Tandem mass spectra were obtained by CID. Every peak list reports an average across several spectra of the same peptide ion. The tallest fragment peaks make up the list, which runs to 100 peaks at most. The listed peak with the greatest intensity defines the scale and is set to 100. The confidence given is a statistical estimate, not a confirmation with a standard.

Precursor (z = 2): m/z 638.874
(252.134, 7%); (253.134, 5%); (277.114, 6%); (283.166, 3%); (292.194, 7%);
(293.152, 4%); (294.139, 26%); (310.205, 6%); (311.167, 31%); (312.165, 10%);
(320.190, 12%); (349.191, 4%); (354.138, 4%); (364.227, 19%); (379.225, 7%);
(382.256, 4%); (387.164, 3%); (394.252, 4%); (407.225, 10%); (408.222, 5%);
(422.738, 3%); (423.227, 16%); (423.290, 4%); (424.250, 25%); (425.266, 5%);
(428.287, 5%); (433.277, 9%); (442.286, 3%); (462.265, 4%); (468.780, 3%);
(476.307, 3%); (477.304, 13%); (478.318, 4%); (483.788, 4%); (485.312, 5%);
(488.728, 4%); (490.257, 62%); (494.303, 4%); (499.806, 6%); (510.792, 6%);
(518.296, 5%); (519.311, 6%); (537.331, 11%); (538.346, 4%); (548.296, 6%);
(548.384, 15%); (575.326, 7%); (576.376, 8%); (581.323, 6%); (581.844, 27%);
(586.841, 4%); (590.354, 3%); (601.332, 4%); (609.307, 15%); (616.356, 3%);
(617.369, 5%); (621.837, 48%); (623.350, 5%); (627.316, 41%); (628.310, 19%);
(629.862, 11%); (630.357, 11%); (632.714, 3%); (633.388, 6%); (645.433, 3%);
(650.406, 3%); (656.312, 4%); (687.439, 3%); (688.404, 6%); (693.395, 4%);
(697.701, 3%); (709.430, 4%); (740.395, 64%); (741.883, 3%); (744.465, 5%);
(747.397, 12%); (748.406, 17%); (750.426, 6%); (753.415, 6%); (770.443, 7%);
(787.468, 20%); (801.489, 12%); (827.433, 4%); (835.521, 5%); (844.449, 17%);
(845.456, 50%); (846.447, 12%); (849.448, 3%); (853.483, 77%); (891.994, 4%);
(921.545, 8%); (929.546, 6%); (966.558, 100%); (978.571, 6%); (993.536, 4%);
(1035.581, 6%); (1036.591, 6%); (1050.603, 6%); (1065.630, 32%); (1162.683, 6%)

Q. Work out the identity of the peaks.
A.
b3-H2O	293.152
b3-NH3	294.139
PVL internal	310.205
b3	311.167
b3 isotope	312.165
LLH internal	364.227
b4-NH3	407.225
b4-NH3 isotope	408.222
PVLL internal	423.290
b4	424.250
LLLH internal	477.304
y9++	483.788
y5	490.257
b5-H2O	519.311
b5	537.331
y11++	581.844
y6	627.316
y6 isotope	628.310
precursor-H2O++	629.862
precursor-NH3++	630.357
b6-NH3	633.388
b6	650.406
y7	740.395
b7-NH3	770.443
b7	787.468
y8	853.483
y9	966.558
y10	1065.630
y11	1162.683

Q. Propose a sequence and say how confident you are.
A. NPVLLLHPLGGF
Confidence: 99%